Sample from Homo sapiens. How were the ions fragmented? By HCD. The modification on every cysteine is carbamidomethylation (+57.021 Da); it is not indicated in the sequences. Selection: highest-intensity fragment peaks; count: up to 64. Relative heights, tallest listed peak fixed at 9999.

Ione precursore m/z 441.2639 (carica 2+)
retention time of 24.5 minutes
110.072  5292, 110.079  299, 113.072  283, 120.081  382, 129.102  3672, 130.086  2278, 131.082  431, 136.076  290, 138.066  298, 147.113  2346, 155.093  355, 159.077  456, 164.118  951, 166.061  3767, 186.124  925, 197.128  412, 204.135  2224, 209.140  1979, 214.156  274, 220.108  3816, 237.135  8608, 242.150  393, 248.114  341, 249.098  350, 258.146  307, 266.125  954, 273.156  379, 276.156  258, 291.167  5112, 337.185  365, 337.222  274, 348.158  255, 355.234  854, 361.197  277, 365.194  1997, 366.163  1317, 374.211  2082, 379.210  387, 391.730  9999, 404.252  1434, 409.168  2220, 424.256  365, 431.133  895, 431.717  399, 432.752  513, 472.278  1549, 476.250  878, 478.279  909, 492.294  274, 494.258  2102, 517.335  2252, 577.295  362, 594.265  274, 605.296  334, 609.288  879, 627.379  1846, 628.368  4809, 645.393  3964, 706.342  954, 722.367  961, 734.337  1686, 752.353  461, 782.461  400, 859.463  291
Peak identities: y7^2 (391.730), b2 (237.135), immonium H (110.072), y3 (291.167), y6-NH3 (628.368), y6 (645.393), y1-H2O (129.102), y1 (147.113), y1-NH3 (130.086), y5 (517.335), y2 (204.135), b3 (365.194), a2 (209.140), y6-H2O (627.379), y4 (404.252), internal HQ (266.125), y2-H2O (186.124), b4 (478.279), internal QLI (355.234), precursor-NH3^2 (432.752), y7 (782.461), internal QL (242.150), internal HQL (379.210), y3-H2O (273.156), internal ISG (258.146), internal HQLI (492.294), internal QL-CO (214.156)
Best match: VHQLISGK [secure]
Calculated mass: 880.5131 Da